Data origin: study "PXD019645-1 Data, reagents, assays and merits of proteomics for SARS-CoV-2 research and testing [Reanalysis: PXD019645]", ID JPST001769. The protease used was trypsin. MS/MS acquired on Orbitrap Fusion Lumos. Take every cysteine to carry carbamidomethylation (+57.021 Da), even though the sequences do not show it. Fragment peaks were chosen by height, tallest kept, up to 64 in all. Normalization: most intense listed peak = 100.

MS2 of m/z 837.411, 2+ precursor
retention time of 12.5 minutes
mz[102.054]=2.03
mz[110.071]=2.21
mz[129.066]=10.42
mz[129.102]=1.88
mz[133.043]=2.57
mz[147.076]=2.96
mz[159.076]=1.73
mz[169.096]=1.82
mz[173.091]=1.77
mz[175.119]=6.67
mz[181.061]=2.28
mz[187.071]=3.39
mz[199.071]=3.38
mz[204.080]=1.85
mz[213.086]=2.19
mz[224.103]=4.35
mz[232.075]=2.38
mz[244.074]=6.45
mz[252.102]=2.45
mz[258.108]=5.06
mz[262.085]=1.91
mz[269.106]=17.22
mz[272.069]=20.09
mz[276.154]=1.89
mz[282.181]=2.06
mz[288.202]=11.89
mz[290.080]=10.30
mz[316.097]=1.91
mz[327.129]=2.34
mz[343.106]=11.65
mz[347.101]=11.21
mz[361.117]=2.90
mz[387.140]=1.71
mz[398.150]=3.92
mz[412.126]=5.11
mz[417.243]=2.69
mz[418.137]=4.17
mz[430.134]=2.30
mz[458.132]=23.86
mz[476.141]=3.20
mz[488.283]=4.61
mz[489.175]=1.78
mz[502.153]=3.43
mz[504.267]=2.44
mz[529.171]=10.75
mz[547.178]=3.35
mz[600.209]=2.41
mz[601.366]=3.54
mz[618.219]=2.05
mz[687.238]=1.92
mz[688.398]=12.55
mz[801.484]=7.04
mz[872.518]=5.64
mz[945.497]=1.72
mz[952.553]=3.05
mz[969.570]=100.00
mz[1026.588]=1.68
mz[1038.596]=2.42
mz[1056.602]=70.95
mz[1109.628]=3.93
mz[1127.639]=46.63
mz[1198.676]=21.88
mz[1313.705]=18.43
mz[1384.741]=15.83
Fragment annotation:
| m/z | ion |
|---|---|
| 175.119 | y1 +R |
| 288.202 | y2 +L |
| 417.243 | y3 +E |
| 488.283 | y4 +A |
| 601.366 | y5 +L |
| 688.398 | y6 +S |
| 801.484 | y7 +L |
| 872.518 | y8 +A |
| 969.570 | y9 +P |
| 1056.602 | y10 +S |
| 1127.639 | y11 +A |
| 1198.676 | y12 +A |
| 1313.705 | y13 +D |
| 1384.741 | y14 +A |
| 290.080 | b2 +EC |
| 361.117 | b3 +A |
| 476.141 | b4 +D |
| 547.178 | b5 +A |
| 618.219 | b6 +A |
| 1038.596 | y10-18 |
| 1109.628 | y11-18 |
| 272.069 | b2-18 |
| 343.106 | b3-18 |
| 458.132 | b4-18 |
| 529.171 | b5-18 |
| 600.209 | b6-18 |
| 687.238 | b7-18 |
| 102.054 | a1 |
| 262.085 | a2 |
| 159.076 | internal-AS |
| 169.096 | internal-PA |
| 187.071 | internal-AD |
| 204.080 | internal-CA-28 |
| 232.075 | internal-CA |
| 258.108 | internal-ADA |
| 282.181 | internal-PAL |
| 347.101 | internal-CAD |
| 418.137 | internal-CADA |
| 133.043 | immonium C(cam) |
Proposed peptide: ECADAASPALSLAELR - 99%
Formula: C69H116N20O26S | Monoisotopic mass: 1672.8090 Da | Neutral mass: 1672.807 Da